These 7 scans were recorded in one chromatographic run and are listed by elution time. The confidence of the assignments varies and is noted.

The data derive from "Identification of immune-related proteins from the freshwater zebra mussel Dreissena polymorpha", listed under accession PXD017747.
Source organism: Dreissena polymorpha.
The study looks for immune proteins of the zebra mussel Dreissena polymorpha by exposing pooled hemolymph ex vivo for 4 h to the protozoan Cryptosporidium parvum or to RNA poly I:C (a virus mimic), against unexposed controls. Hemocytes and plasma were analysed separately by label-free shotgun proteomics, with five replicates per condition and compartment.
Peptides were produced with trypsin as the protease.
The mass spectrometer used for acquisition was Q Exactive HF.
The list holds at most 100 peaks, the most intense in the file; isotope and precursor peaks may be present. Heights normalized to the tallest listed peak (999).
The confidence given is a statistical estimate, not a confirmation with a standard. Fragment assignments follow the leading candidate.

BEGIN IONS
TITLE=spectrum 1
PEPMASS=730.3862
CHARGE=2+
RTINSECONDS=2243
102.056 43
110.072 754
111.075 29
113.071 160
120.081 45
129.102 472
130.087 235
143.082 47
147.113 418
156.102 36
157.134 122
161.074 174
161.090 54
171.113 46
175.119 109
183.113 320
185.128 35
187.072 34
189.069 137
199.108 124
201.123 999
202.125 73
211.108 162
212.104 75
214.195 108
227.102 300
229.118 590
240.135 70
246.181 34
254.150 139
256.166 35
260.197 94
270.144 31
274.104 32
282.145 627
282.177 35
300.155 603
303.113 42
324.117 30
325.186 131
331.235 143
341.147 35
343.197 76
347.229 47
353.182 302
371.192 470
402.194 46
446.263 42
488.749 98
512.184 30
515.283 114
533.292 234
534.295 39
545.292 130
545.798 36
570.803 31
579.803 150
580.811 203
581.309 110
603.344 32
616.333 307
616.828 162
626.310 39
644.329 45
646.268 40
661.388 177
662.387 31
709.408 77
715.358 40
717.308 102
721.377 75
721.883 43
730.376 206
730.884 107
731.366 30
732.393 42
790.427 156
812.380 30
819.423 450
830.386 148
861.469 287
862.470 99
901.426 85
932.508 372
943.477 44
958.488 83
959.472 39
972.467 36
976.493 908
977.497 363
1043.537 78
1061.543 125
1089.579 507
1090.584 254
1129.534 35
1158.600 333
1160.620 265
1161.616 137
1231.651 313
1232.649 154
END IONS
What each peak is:
m/z 147.113: y1
m/z 260.197: y2
m/z 331.235: y3
m/z 446.263: y4
m/z 533.292: y5
m/z 661.388: y6
m/z 790.427: y7
m/z 861.469: y8
m/z 976.493: y9
m/z 488.749: y9 2+
m/z 1089.579: y10
m/z 545.292: y10 2+
m/z 1160.620: y11
m/z 580.811: y11 2+
m/z 1231.651: y12
m/z 616.333: y12 2+
m/z 229.118: b2
m/z 300.155: b3
m/z 371.192: b4
m/z 1129.534: b11
m/z 129.102: y1-H2O
m/z 130.087: y1-NH3
m/z 515.283: y5-H2O
m/z 958.488: y9-H2O
m/z 959.472: y9-NH3
m/z 211.108: b2-H2O
m/z 282.145: b3-H2O
m/z 353.182: b4-H2O
m/z 102.056: a1
m/z 201.123: a2
m/z 343.197: a4
m/z 721.377: precursor-H2O 2+
m/z 143.082: AA internal
m/z 157.134: AI-CO internal
m/z 171.113: VA internal
m/z 185.128: AI internal
m/z 187.072: DA internal
m/z 256.166: AAI internal
m/z 274.104: SDA internal
m/z 202.125: a2 isotope
m/z 534.295: y5 isotope
m/z 545.798: y10 2+ isotope
m/z 581.309: y11 2+ isotope
m/z 662.387: y6 isotope
m/z 721.883: precursor-H2O 2+ isotope
m/z 862.470: y8 isotope
m/z 977.497: y9 isotope
m/z 1090.584: y10 isotope
m/z 1161.616: y11 isotope
m/z 1232.649: y12 isotope
Top candidate: EVAAIDAEKSDALK (0.99)
Mods: none; Formula: C62H106N16O24; Theoretical neutral mass: 1458.7566 Da; Intensity explained: 65%; Bonds covered: 12 of 13; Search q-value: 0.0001

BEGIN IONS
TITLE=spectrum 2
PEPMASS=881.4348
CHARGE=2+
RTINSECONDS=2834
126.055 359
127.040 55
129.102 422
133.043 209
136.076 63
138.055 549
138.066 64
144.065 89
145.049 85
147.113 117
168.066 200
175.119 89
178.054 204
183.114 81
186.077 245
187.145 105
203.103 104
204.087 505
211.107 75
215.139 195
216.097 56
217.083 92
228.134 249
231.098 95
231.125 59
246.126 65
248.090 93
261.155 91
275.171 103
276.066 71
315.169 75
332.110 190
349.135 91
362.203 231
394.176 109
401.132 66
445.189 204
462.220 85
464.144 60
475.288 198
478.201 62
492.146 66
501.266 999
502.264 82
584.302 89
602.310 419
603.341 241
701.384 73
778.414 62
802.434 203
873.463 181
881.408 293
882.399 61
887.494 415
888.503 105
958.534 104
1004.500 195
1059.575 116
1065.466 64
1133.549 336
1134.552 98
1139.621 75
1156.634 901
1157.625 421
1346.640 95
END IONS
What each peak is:
m/z 147.113: y1
m/z 275.171: y2
m/z 501.266: y4
m/z 602.310: y5
m/z 701.384: y6
m/z 802.434: y7
m/z 873.463: y8
m/z 1004.500: y9
m/z 1133.549: y10
m/z 1346.640: y12
m/z 228.134: b2
m/z 315.169: b3
m/z 129.102: y1-H2O
m/z 584.302: y5-H2O
m/z 211.107: b2-NH3
m/z 1134.552: y10 isotope
Top candidate: LNSTNVEMATVTPEQK (0.99)
Mods: none; Formula: C73H124N20O28S; Theoretical neutral mass: 1760.8615 Da; Intensity explained: 31%; Bonds covered: 12 of 15; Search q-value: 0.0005
Further peaks fit a co-eluting peptide: ITDDC[Carbamidomethyl]PTAGNIQLTNK (2+), giving b2 215.139, y2 261.155, y3 362.203, b4 445.189, y4 475.288, y8 887.494, y9 958.534, y10 1059.575, y11 1156.634

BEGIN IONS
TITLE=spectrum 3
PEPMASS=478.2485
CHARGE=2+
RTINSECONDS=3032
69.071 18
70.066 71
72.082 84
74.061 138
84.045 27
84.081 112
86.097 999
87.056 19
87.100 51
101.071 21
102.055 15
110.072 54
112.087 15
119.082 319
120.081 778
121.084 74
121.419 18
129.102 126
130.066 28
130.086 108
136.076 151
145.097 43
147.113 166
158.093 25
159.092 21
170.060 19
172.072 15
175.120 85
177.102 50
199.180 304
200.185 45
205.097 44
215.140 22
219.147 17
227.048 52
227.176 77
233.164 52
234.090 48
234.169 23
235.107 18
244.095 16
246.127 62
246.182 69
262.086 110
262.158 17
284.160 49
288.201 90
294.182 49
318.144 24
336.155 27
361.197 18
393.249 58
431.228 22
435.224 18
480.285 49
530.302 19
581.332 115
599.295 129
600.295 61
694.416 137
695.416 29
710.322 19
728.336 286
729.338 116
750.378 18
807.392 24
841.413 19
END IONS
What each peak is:
m/z 147.113: y1
m/z 246.182: y2
m/z 393.249: y3
m/z 480.285: y4
m/z 581.332: y5
m/z 694.416: y6
m/z 262.086: b2
m/z 710.322: b6
m/z 129.102: y1-H2O
m/z 130.086: y1-NH3
m/z 74.061: a1
m/z 234.090: a2
m/z 215.140: LT internal
m/z 235.107: SF internal
m/z 318.144: TSF-H2O internal
m/z 336.155: TSF internal
m/z 435.224: TSFV internal
m/z 72.082: imm(V)
m/z 84.081: imm(K-NH3)
m/z 86.097: imm(L/I)
m/z 120.081: imm(F)
m/z 87.100: imm(L/I) isotope
m/z 121.084: imm(F) isotope
m/z 695.416: y6 isotope
Top candidate: TC[Carbamidomethyl]LTSFVK (0.99)
Mods: carbamidomethylation on C2; Formula: C42H70N10O13S; Theoretical neutral mass: 954.4845 Da; Intensity explained: 56%; Bonds covered: 6 of 7; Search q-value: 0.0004

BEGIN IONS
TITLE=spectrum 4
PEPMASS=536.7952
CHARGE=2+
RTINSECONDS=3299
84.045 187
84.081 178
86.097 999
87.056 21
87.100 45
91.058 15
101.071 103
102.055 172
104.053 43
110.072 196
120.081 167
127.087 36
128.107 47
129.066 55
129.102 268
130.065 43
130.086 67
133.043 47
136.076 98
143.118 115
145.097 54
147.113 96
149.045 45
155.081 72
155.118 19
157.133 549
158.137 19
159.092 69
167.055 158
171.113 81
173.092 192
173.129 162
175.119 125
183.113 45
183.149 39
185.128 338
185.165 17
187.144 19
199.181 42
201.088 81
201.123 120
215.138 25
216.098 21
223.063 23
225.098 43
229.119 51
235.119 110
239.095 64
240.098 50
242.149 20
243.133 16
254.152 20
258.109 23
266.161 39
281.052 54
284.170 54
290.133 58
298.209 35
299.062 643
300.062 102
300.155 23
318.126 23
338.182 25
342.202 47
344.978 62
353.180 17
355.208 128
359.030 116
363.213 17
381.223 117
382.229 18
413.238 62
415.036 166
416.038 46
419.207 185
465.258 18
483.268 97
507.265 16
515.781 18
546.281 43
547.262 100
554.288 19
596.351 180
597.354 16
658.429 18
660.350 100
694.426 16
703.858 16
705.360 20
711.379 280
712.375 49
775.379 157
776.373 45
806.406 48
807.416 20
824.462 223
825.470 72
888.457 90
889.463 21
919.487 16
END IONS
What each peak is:
m/z 175.119: y1
m/z 419.207: y3
m/z 547.262: y4
m/z 660.350: y5
m/z 775.379: y6
m/z 888.457: y7
m/z 185.128: b2
m/z 298.209: b3
m/z 413.238: b4
m/z 355.208: y3-CH4SO
m/z 483.268: y4-CH4SO
m/z 596.351: y5-CH4SO
m/z 711.379: y6-CH4SO
m/z 824.462: y7-CH4SO
m/z 157.133: a2
m/z 342.202: LLD internal
m/z 84.045: imm(Q-NH3)
m/z 86.097: imm(L/I)
m/z 101.071: imm(Q)
m/z 104.053: imm(M)
m/z 87.100: imm(L/I) isotope
m/z 158.137: a2 isotope
m/z 597.354: y5-CH4SO isotope
m/z 825.470: y7-CH4SO isotope
m/z 889.463: y7 isotope
Top candidate: ALLDIQPM[Oxidation]R (0.99)
Mods: oxidation on M8; Formula: C46H81N13O14S; Theoretical neutral mass: 1071.5747 Da; Intensity explained: 44%; Bonds covered: 6 of 8; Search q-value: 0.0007

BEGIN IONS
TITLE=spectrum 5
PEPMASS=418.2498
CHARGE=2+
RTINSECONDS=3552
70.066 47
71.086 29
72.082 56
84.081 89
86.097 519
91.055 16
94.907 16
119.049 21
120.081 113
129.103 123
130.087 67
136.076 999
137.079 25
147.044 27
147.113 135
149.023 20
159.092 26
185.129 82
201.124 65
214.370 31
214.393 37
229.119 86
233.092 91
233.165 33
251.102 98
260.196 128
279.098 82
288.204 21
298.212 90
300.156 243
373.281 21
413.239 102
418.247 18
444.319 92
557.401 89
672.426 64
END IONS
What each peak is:
m/z 147.113: y1
m/z 260.196: y2
m/z 373.281: y3
m/z 444.319: y4
m/z 557.401: y5
m/z 672.426: y6
m/z 279.098: b2
m/z 129.103: y1-H2O
m/z 130.087: y1-NH3
m/z 251.102: a2
m/z 418.247: precursor 2+
m/z 185.129: IA internal
m/z 201.124: DI-CO internal
m/z 229.119: DI internal
m/z 298.212: IAL internal
m/z 300.156: DIA internal
m/z 413.239: DIAL internal
m/z 84.081: imm(K-NH3)
m/z 86.097: imm(L/I)
m/z 136.076: imm(Y)
m/z 137.079: imm(Y) isotope
Top candidate: YDIALIK (0.50); or YDLALLK (0.50)

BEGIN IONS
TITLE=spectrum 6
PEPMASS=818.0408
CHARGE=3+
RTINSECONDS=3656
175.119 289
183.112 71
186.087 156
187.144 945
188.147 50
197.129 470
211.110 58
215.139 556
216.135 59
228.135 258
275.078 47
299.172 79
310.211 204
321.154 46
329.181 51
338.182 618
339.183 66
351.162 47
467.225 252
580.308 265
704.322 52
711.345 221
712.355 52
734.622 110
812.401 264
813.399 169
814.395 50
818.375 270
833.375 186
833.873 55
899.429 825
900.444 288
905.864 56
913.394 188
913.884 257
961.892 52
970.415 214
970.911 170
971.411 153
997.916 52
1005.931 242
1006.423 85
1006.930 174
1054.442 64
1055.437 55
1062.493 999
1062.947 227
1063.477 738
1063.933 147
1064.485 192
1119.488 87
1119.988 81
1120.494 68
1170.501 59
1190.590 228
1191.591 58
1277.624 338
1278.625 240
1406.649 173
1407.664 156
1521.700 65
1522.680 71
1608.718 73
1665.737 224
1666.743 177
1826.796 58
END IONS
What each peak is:
m/z 175.119: y1
m/z 338.182: y2
m/z 467.225: y3
m/z 580.308: y4
m/z 711.345: y5
m/z 812.401: y6
m/z 899.429: y7
m/z 1062.493: y8
m/z 1190.590: y9
m/z 1277.624: y10
m/z 1406.649: y11
m/z 1521.700: y12
m/z 1608.718: y13
m/z 1665.737: y14
m/z 833.375: y14 2+
m/z 913.394: y15 2+
m/z 970.415: y16 2+
m/z 1005.931: y17 2+
m/z 1062.947: y18 2+
m/z 1119.488: y19 2+
m/z 215.139: b2
m/z 321.154: y2-NH3
m/z 961.892: y16-NH3 2+
m/z 1054.442: y18-NH3 2+
m/z 197.129: b2-H2O
m/z 310.211: b3-H2O
m/z 187.144: a2
m/z 186.087: NA internal
m/z 216.135: SK internal
m/z 228.135: LN internal
m/z 275.078: NC[Carbamidomethyl] internal
m/z 299.172: LNA internal
m/z 329.181: TLN internal
m/z 188.147: a2 isotope
m/z 339.183: y2 isotope
m/z 813.399: y6 isotope
m/z 814.395: y6 2nd isotope
m/z 833.873: y14 2+ isotope
m/z 970.911: y16 2+ isotope
m/z 971.411: y16 2+ 2nd isotope
m/z 1119.988: y19 2+ isotope
m/z 1120.494: y19 2+ 2nd isotope
m/z 1191.591: y9 isotope
m/z 1278.625: y10 isotope
m/z 1407.664: y11 isotope
m/z 1666.743: y14 isotope
Top candidate: ITLNANC[Carbamidomethyl]GSDESKYSTMLEYR (0.99)
Mods: carbamidomethylation on C7; Formula: C102H162N28O38S2; Theoretical neutral mass: 2451.1046 Da; Intensity explained: 78%; Bonds covered: 19 of 20; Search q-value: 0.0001

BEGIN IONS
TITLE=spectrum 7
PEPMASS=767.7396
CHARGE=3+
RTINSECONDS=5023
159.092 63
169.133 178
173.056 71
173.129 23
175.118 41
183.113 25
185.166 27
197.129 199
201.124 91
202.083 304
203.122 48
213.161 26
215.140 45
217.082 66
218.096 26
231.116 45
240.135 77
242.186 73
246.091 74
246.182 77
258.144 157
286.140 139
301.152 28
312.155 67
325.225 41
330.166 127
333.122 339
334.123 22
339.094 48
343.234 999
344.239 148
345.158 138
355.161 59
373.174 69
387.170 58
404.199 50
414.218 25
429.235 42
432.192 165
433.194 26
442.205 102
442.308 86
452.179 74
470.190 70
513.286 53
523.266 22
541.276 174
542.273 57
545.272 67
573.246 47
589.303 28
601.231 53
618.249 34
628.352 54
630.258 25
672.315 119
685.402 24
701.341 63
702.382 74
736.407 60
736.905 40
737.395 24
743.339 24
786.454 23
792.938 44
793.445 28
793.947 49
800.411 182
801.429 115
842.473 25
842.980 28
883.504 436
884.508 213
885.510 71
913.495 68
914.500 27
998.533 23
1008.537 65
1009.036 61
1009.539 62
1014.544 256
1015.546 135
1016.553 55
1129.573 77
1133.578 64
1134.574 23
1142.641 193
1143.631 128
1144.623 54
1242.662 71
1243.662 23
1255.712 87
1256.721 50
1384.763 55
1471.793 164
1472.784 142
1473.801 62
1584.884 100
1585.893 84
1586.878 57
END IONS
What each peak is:
m/z 246.182: y2
m/z 343.234: y3
m/z 442.308: y4
m/z 685.402: y6
m/z 786.454: y7
m/z 883.504: y8
m/z 1014.544: y9
m/z 1142.641: y10
m/z 1255.712: y11
m/z 1384.763: y12
m/z 1471.793: y13
m/z 736.407: y13 2+
m/z 1584.884: y14
m/z 792.938: y14 2+
m/z 842.473: y15 2+
m/z 1008.537: y18 2+
m/z 173.056: b2
m/z 286.140: b3
m/z 373.174: b4
m/z 618.249: b6
m/z 325.225: y3-H2O
m/z 355.161: b4-H2O
m/z 470.190: b5-NH3
m/z 601.231: b6-NH3
m/z 701.341: b13-NH3 2+
m/z 258.144: a3
m/z 169.133: VP-CO internal
m/z 173.129: IS-CO internal
m/z 183.113: IS-H2O internal
m/z 185.166: VI-CO internal
m/z 197.129: VP internal
m/z 201.124: IS internal
m/z 202.083: SN internal
m/z 203.122: MV-CO internal
m/z 213.161: VI internal
m/z 217.082: SE internal
m/z 218.096: NM-CO internal
m/z 231.116: MV internal
m/z 242.186: IK internal
m/z 246.091: NM internal
m/z 312.155: ISE-H2O internal
m/z 330.166: ISE internal
m/z 333.122: SNM internal
m/z 345.158: NMV internal
m/z 387.170: MPTG internal
m/z 429.235: VISE internal
m/z 432.192: SNMV internal
m/z 541.276: PTGWV internal
m/z 159.092: imm(W)
m/z 334.123: SNM internal isotope
m/z 344.239: y3 isotope
m/z 433.194: SNMV internal isotope
m/z 736.905: y13 2+ isotope
m/z 793.445: y14 2+ isotope
m/z 793.947: y14 2+ 2nd isotope
m/z 842.980: y15 2+ isotope
m/z 884.508: y8 isotope
m/z 885.510: y8 2nd isotope
m/z 1009.036: y18 2+ isotope
m/z 1009.539: y18 2+ 2nd isotope
m/z 1015.546: y9 isotope
m/z 1016.553: y9 2nd isotope
m/z 1256.721: y11 isotope
m/z 1472.784: y13 isotope
m/z 1585.893: y14 isotope
Top candidate: DGISNMVISEIKMPTGWVPVK (0.99)
Mods: none; Formula: C103H169N25O30S2; Theoretical neutral mass: 2300.1909 Da; Intensity explained: 77%; Bonds covered: 16 of 20; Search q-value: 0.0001